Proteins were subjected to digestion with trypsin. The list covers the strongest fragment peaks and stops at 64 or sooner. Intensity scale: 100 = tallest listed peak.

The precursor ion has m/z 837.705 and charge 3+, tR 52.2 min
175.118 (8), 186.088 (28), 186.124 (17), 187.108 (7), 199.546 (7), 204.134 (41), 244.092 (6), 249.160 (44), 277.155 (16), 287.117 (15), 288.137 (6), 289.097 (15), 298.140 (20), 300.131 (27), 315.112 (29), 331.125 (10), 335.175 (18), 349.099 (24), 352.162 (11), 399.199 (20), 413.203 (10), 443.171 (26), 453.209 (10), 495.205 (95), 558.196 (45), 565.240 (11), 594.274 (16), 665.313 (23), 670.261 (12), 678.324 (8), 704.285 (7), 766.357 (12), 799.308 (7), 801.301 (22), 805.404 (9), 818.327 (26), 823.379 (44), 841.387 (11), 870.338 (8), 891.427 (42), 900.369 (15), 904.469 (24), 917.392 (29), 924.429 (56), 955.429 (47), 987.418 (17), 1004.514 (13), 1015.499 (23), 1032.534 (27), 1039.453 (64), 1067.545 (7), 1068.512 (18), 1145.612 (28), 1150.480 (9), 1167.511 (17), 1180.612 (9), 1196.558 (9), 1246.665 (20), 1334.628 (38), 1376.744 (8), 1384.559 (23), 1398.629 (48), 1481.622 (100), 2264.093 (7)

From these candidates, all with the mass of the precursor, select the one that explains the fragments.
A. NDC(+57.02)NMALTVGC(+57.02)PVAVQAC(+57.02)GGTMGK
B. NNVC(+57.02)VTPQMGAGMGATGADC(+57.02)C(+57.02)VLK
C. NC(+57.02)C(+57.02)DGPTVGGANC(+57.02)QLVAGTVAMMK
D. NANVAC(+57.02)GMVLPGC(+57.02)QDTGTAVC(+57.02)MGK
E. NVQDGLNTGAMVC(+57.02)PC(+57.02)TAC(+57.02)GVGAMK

D.

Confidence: confident
Peak labels: 186.088 -> b2, 186.124 -> y2-H2O, 187.108 -> y2-NH3, 204.134 -> y2, 244.092 -> QD internal, 288.137 -> GMV internal, 289.097 -> C(+57.02)Q internal, 300.131 -> b3, 315.112 -> PGC(+57.02) internal, 335.175 -> y3, 349.099 -> C(+57.02)GM internal, 399.199 -> b4, 443.171 -> PGC(+57.02)Q internal, 453.209 -> b5-NH3, 495.205 -> y4, 558.196 -> PGC(+57.02)QD internal, 594.274 -> y5, 665.313 -> y6, 670.261 -> b7-NH3, 766.357 -> y7, 801.301 -> b8-NH3, 818.327 -> b8, 823.379 -> y8, 900.369 -> b9-NH3, 917.392 -> b9, 924.429 -> y9, 1039.453 -> y10, 1150.480 -> y11-NH3, 1167.511 -> y11, 1384.559 -> y13, 1481.622 -> y14
Probable second peptide in the scan: VSELTIQVNTLTNDK, charge 2, m/z 837.95; its peaks: 805.404 -> y7, 904.469 -> y8, 1032.534 -> y9, 1145.612 -> y10, 1246.665 -> y11